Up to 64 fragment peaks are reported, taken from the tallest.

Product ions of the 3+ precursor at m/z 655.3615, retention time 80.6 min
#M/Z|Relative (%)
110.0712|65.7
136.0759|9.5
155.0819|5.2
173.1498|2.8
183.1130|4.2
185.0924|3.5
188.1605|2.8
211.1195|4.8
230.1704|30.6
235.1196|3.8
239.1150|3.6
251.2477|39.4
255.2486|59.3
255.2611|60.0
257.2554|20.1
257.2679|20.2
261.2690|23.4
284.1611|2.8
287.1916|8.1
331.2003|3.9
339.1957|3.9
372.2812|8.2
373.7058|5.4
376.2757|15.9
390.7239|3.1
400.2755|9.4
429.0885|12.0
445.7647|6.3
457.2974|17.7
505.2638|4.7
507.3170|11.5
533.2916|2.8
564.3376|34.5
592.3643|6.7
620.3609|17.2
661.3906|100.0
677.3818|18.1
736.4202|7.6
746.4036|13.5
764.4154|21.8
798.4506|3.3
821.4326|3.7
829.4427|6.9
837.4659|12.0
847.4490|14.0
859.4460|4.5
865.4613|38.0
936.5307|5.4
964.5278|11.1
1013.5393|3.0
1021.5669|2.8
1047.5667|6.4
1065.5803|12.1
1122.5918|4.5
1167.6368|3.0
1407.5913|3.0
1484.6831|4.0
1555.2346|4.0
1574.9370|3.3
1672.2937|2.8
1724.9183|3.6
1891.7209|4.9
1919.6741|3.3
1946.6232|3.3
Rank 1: (+229.16)-GIGYGSTVTTHPGMK(+229.16) (secure, 99%)
Modifications: a TMT 6/10/11-plex tag on the N-terminus and a TMT 6/10/11-plex tag on K15
Formula: C81[13C]8H144N20[15N]2O25S
Calculated mass: 1963.0603 Da
Explained intensity: 61%
Organism: Cyprinodon variegatus
Residues the ladder does not order: none
Explained peaks:
y1 +K(+229.16): 376.2757
y2 +M: 507.3170
y3 +G: 564.3376
y4 +P: 661.3906
y4^2+: 331.2003
y5 +H: 798.4506
b1 +(+229.16)-G: 287.1916
b2 +I: 400.2755
b3 +G: 457.2974
b4 +Y: 620.3609
b5 +G: 677.3818
b6 +S: 764.4154
b7 +T: 865.4613
b8 +V: 964.5278
b9 +T: 1065.5803
b6-H2O: 746.4036
b7-H2O: 847.4490
b9-H2O: 1047.5667
a2: 372.2812
a4: 592.3643
a6: 736.4202
a7: 837.4659
a8: 936.5307
int(PG): 155.0819
int(TH-CO): 211.1195
int(HP): 235.1196
int(TH): 239.1150
imm(H): 110.0712
imm(Y): 136.0759
cleaved tag: 230.1704

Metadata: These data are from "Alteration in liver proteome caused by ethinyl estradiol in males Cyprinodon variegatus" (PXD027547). Organism(s): Cyprinodon variegatus. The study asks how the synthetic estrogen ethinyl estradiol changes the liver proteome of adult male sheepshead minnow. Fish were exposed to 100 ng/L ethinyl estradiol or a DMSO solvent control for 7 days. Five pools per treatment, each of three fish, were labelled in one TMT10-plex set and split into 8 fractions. Sample details: run type: fraction series; material: liver; sex: male; TMT mix: 5 ethinyl estradiol 100 ng/L pools and 5 solvent control (DMSO) pools; time: 7 days exposure. Proteins were cut into peptides with trypsin. Mass spectrometer: LTQ Orbitrap Elite.